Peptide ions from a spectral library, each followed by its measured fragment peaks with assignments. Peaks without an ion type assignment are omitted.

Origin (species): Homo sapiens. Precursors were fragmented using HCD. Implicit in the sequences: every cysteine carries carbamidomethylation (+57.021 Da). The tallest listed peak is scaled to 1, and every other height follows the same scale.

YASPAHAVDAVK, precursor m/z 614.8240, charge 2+
```text
  110.0720[0.47] [immonium H]
  129.1030[0.81] [y1-H2O]
  130.0870[0.57] [y1-NH3]
  136.0764[0.90] [immonium Y]
  147.1134[1.00] [y1]
  157.0985[0.14] [SP-CO internal]
  185.0932[0.13] [SP internal]
  207.1140[0.54] [a2]
  235.1087[0.77] [b2]
  246.1832[0.18] [y2]
  317.2211[0.24] [y3]
  322.1402[0.27] [b3]
  370.2098[0.45] [y7^2]
  454.2557[0.89] [y9^2]
  488.7648[0.17] [y10-H2O^2]
  497.7760[0.90] [y10^2]
  531.3142[0.07] [y5]
  533.2877[0.14] [y11^2]
  591.2919[0.18] [PAHAVD internal]
  602.3601[0.29] [y6]
  698.3298[0.07] [b7]
  739.4120[0.33] [y7]
  810.4543[0.28] [y8]
  907.5024[0.64] [y9]
  912.4286[0.14] [b9]
  965.4440[0.07] [b10-H2O]
  983.4613[0.24] [b10]
  994.5453[0.25] [y10]
  1082.5298[0.07] [b11]
```
Chance of being right: 99%